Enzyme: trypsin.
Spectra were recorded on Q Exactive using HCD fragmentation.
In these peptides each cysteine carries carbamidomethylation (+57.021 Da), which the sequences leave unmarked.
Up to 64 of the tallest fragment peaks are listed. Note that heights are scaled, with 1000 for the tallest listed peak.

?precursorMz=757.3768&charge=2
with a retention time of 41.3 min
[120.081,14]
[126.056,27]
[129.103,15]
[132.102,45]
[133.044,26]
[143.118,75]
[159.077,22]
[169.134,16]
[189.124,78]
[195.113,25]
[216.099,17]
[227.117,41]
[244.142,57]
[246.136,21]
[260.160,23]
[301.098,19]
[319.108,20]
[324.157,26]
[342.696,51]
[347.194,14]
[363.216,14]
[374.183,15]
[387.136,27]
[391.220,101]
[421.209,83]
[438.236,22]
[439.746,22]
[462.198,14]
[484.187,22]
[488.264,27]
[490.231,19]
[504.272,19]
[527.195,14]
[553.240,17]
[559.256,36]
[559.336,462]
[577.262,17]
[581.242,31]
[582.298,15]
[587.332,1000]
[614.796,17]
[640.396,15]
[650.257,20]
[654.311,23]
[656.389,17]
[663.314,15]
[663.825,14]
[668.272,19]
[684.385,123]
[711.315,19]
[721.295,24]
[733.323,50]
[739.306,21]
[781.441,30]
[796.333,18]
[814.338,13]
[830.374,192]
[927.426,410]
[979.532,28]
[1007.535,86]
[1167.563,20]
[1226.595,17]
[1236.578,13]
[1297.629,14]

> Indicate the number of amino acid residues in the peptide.
It has 14 residues.

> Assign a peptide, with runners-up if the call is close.
SRFPVPPPECSAGI
Confidence: 0.99

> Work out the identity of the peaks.
120.081 imm. F
132.102 y(1)
133.044 imm. C(cam)
159.077 internal SA
189.124 y(2)
195.113 internal PP
216.099 internal SAG
227.117 b(2)-NH3
244.142 b(2)
260.160 y(3)
301.098 internal CSA-H2O
319.108 internal CSA
324.157 internal PPE
347.194 y(4)
363.216 a(3)
374.183 b(3)-NH3
387.136 internal PEC
391.220 b(7)(2+)
421.209 internal PPPE
439.746 b(8)(2+)
484.187 internal PPEC
488.264 b(4)
504.272 b(9)(2+)
559.336 a(5)
581.242 internal PPPEC
587.332 b(5)
654.311 b(12)-H2O(2+)
656.389 a(6)
663.314 b(12)(2+)
668.272 internal PPPECS
684.385 b(6)
733.323 y(7)
781.441 b(7)
830.374 y(8)
927.426 y(9)
979.532 a(9)
1007.535 b(9)
1167.563 b(10)
1236.578 b(11)-H2O

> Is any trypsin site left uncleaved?
1, namely after R2.

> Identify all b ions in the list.
b2, b4, b5, b6, b7, b8, b9, b10 and b12.

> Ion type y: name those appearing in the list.
y1, y2, y3, y4, y7, y8 and y9.

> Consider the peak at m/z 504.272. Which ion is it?
Assignment for m/z 504.272: b(9)(2+), i.e. the first 9 residues (SRFPVPPPE), charge 2+.